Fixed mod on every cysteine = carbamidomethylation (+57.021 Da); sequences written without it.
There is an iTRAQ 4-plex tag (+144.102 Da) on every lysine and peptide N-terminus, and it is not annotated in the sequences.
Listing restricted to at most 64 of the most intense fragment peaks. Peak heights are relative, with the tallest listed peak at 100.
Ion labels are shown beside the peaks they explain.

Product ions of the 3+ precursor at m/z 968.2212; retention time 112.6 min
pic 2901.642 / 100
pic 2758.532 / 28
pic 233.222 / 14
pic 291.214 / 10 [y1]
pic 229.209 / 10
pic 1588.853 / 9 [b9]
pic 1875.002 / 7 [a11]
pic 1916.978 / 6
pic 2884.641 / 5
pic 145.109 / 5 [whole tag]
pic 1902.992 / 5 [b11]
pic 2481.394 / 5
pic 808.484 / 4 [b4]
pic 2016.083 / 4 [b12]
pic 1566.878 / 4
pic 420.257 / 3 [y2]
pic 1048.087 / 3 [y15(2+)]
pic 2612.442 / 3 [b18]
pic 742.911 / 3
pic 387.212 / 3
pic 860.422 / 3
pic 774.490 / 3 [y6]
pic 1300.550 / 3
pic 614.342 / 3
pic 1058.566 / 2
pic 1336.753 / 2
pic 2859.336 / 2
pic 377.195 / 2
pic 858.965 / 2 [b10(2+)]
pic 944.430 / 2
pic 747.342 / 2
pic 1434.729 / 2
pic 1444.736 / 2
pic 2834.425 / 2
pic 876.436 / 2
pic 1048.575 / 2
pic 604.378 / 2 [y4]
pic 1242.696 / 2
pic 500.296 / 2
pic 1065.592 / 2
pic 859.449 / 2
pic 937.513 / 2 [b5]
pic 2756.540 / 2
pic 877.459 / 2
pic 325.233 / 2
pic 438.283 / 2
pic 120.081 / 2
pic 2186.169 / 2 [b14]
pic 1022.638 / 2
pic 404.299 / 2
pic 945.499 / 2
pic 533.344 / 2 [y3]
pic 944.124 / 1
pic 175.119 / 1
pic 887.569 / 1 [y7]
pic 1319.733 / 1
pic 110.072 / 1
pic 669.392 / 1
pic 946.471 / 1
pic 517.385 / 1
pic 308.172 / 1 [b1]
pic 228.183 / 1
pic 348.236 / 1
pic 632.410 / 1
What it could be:
#1 YLKDELEKDQWLLGLALEK and a sodium ion in place of a proton (+21.982 Da), position not fixed by the fragments (0.90)

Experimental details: Derived from Neisseria gonorrhoeae. The sample: material: cells; medium: GC agar; time: 20 h growth; extract: whole-cell lysate, tryptic peptides; itraq channels: reference strain ATCC 49226 (114) and three cephalosporin-resistant clinical isolates (115, 116, 117). Digestion of the proteins employed trypsin. The experiment used Q Exactive as its mass spectrometer.